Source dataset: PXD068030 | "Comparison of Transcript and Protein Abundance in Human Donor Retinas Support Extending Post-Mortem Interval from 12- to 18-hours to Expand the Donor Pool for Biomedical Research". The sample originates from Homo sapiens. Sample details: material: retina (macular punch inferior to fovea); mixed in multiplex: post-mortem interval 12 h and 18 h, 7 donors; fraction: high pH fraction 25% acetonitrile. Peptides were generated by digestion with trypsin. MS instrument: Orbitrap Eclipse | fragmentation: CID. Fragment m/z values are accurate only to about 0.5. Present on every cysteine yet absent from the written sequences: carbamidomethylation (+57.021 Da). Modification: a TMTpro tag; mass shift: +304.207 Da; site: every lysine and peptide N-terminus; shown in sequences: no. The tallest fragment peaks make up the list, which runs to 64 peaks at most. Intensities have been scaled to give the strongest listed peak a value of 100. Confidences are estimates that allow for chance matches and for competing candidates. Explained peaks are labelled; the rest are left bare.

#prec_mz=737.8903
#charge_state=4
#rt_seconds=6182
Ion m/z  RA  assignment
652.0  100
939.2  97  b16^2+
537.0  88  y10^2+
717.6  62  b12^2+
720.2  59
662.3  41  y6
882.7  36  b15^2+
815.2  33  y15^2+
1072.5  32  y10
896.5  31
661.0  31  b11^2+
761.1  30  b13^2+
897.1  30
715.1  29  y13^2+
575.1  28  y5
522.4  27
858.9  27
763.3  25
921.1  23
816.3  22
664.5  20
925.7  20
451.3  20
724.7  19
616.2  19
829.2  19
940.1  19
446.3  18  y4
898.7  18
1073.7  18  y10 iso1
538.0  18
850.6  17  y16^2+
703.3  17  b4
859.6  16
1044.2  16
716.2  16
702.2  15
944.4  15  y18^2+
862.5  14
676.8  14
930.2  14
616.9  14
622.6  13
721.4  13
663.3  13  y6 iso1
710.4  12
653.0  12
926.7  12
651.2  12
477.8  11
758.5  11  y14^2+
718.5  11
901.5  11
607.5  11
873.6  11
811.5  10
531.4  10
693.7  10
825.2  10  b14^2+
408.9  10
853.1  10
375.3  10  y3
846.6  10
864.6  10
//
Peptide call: SPDVISSASTALSQDIPEIASEALSR - 99%
PTMs: only the fixed ones; Error: +0.3 ppm; Cleavages seen: 13 of 25; Protein: Enhancer of mRNA-decapping protein 4 (EDC4, Q6P2E9); Location: 729-754; Measured neutral mass: 2947.532 Da; Stretches of unproven order: S1-V4, I5-A8, S9-T10, P17-A20, L24-R26